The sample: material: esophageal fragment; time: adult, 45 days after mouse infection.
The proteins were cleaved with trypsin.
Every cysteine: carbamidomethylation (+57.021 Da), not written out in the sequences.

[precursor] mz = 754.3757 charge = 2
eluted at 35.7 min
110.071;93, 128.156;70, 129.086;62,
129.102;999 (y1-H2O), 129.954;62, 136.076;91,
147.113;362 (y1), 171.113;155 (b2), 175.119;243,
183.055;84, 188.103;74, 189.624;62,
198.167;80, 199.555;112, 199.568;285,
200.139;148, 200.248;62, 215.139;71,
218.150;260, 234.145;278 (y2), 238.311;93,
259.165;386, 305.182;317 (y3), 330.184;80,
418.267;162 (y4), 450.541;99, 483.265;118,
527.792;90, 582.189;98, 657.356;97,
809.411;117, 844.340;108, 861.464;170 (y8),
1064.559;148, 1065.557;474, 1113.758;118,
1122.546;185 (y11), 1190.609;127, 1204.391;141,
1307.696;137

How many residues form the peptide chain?
The peptide has 15 residues.

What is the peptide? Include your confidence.
IGNTGGM(ox)TDNILASK
Probability correct: 99%
Other possibilities: none close

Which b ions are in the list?
b2.

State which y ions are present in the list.
y1, y2, y3, y4, y8 and y11.

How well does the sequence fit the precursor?
m/z (calc) = 754.3747; error = +1.4 ppm.

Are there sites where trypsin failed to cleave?
Zero.